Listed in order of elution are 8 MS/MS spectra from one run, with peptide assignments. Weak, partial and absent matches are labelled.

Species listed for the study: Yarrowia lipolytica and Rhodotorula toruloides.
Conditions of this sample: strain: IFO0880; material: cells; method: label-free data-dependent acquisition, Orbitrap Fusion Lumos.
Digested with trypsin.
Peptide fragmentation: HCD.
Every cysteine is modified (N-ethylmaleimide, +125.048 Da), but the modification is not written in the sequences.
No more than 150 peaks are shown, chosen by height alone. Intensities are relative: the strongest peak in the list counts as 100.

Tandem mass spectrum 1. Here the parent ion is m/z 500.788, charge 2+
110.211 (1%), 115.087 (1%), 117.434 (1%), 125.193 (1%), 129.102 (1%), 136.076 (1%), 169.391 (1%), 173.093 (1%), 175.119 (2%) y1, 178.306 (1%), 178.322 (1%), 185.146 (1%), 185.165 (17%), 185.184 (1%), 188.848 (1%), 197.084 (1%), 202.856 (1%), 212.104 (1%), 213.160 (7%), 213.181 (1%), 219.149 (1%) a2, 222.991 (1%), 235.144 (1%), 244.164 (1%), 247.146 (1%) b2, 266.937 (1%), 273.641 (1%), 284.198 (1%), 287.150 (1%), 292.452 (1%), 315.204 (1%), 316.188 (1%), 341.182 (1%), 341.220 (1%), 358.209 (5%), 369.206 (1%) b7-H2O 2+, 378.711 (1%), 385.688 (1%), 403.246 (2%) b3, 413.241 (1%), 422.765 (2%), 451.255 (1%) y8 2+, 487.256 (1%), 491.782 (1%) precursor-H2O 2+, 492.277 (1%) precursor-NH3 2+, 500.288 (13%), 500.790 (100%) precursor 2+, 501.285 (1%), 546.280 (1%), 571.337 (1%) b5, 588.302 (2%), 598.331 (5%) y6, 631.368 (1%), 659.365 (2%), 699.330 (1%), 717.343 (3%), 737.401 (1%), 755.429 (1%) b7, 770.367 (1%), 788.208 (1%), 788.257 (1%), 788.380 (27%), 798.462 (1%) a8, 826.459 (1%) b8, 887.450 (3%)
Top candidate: VFRPAPSAR - fair

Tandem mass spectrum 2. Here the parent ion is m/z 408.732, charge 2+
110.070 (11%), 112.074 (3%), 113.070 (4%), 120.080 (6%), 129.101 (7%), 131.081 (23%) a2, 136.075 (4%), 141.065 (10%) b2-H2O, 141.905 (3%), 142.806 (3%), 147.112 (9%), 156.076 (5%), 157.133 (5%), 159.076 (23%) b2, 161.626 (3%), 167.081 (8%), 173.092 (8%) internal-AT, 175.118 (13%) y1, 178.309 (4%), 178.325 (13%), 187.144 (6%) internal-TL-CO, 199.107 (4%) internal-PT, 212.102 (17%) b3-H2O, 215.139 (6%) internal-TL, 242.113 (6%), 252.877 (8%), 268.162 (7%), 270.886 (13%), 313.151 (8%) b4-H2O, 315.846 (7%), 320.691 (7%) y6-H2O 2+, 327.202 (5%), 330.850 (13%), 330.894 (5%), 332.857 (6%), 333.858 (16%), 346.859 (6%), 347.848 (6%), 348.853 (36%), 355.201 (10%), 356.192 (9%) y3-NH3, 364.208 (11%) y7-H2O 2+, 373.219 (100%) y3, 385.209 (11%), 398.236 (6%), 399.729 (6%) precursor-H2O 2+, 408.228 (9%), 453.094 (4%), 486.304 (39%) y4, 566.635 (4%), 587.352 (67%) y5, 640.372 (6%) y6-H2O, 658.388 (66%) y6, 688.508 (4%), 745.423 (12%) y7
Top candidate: ASATLPTR - firm

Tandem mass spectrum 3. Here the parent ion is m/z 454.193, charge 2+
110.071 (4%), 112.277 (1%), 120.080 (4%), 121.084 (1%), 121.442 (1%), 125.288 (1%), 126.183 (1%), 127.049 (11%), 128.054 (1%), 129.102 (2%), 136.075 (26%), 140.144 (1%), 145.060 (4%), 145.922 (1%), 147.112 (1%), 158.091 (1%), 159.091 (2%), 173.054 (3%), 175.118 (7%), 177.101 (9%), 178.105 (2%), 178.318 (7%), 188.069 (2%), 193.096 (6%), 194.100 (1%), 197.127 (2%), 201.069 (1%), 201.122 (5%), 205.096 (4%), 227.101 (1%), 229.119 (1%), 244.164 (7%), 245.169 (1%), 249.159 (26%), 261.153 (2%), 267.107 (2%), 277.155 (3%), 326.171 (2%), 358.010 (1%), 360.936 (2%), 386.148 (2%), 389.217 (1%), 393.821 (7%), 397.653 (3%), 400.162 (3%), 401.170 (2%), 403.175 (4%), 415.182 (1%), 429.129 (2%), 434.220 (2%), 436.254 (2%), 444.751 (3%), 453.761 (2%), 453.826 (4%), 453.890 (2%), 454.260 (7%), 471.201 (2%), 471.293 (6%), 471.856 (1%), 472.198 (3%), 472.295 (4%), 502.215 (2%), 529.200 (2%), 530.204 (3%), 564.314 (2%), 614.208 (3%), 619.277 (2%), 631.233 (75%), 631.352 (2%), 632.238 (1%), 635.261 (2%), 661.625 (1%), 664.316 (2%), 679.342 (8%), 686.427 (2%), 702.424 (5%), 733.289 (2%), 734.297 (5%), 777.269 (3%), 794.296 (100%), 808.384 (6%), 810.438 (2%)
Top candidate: unidentified

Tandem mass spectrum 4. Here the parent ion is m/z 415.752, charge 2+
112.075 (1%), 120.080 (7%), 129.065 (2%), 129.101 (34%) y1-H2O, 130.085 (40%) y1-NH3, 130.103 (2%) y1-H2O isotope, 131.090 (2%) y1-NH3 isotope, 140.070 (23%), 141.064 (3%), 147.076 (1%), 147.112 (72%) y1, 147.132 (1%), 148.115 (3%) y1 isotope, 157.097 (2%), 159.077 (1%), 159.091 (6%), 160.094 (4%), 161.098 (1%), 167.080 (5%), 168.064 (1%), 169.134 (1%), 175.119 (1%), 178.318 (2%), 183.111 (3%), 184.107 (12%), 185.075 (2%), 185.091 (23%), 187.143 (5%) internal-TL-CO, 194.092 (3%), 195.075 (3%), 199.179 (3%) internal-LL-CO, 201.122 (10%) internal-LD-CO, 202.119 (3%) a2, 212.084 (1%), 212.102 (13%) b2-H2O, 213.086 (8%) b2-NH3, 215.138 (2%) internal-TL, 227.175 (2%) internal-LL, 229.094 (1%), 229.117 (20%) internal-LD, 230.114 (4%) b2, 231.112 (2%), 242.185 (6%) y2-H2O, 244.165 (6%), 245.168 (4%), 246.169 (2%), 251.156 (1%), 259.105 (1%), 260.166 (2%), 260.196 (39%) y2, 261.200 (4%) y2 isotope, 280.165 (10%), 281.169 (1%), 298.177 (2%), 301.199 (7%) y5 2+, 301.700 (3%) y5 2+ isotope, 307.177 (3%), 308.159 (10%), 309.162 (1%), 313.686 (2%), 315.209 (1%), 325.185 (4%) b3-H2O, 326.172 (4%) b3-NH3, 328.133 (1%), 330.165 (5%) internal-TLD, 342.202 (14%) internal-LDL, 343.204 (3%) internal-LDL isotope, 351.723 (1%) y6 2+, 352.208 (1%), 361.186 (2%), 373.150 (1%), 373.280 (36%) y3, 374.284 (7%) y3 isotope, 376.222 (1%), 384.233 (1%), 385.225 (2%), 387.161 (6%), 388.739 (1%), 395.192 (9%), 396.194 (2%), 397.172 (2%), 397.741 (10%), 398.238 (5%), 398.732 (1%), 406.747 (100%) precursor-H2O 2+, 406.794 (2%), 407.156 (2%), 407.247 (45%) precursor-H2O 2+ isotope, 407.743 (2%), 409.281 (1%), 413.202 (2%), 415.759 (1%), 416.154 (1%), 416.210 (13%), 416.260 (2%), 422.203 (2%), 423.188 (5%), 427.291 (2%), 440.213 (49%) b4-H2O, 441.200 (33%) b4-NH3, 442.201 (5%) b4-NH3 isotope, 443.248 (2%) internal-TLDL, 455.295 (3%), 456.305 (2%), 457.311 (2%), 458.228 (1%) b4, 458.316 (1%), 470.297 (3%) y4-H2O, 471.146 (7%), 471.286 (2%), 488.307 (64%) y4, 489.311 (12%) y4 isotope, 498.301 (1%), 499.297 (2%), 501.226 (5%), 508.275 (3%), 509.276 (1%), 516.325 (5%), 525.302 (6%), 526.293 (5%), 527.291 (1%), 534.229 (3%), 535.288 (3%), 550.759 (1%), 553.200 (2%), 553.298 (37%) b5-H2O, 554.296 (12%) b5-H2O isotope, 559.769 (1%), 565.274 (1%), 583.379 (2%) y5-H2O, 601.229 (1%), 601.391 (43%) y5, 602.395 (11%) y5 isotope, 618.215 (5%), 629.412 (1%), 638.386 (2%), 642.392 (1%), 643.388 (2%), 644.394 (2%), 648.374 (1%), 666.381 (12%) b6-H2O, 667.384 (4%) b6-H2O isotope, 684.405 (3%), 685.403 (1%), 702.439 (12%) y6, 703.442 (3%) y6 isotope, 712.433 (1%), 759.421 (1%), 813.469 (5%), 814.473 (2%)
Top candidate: QTLDLLK - firm

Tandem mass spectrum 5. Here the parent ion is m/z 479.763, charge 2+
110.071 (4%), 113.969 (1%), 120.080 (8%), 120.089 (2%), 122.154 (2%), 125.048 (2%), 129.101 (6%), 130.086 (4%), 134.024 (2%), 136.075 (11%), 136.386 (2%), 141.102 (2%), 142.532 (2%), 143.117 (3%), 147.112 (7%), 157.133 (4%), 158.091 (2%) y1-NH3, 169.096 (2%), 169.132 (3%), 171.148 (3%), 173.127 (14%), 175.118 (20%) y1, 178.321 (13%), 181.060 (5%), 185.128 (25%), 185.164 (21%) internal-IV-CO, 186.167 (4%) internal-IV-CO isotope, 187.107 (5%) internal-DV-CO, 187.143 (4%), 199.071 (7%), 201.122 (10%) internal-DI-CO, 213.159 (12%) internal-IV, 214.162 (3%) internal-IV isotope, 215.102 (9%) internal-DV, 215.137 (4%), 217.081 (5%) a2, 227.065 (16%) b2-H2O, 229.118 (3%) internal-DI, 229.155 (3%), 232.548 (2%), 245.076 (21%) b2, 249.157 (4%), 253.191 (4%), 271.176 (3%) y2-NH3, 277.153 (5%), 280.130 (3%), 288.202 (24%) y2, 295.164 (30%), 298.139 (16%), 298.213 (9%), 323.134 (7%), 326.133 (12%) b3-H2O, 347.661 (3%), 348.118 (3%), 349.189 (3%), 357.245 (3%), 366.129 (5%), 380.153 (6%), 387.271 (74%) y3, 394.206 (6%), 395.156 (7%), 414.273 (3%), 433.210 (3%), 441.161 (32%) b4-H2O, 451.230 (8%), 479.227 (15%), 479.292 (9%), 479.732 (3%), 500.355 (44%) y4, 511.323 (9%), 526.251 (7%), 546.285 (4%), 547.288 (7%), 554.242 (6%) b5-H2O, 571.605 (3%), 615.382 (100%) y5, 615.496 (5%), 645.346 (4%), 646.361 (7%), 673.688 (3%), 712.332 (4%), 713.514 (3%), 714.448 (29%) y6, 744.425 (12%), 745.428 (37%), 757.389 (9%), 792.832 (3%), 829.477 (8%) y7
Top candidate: EDVDIVLR - firm

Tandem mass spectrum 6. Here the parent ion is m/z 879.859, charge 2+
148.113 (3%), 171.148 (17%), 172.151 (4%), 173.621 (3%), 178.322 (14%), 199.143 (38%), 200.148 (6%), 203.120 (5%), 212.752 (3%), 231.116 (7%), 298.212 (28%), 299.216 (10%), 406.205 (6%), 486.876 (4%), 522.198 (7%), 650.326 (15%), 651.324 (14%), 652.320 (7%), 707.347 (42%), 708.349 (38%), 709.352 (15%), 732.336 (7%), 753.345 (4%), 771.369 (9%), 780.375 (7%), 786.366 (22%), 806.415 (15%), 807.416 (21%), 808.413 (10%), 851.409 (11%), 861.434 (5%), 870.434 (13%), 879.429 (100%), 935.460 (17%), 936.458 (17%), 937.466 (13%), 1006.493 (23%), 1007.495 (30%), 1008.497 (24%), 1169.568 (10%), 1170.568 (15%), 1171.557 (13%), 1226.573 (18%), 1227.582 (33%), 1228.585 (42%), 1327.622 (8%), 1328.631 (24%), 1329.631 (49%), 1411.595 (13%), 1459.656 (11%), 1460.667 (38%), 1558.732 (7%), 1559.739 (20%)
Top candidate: not identified
A peptide near this m/z would explain some peaks: VVVMTGYAEVGPFGSSR (2+, m/z 878.44): b2 199.14, b3 298.21, y4 406.21, y6 650.33, y7 707.35, y8 806.42, y9 935.46, y10 1006.49, y12 1226.57, y13 1327.62

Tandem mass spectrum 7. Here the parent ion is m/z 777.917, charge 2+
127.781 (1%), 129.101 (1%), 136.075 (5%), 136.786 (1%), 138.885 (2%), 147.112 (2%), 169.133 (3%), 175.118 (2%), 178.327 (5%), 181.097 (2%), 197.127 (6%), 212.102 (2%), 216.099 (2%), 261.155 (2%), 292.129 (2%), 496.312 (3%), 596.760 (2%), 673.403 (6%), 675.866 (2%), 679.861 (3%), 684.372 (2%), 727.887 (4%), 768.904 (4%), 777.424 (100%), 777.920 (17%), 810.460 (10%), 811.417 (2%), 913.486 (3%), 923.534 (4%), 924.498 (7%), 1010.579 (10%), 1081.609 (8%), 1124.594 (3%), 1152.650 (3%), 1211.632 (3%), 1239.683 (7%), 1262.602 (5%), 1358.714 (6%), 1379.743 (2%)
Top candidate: no confident match

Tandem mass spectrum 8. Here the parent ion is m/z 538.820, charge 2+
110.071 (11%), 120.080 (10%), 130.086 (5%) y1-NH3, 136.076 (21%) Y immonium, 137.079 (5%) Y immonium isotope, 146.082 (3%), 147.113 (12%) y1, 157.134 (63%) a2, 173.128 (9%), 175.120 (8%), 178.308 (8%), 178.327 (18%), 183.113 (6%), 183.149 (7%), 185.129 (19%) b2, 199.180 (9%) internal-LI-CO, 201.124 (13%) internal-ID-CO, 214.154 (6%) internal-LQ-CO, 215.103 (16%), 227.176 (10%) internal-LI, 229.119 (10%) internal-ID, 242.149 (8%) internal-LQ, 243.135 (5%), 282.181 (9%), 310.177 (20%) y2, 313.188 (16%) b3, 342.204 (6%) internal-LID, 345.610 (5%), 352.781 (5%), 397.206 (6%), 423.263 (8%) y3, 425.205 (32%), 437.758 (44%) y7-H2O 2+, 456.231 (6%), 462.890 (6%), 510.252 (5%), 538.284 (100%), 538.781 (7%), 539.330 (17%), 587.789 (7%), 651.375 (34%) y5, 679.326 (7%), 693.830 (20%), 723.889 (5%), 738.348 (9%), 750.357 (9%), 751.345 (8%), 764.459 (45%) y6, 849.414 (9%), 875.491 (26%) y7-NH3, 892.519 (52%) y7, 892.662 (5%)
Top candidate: ALQLIDLYK - good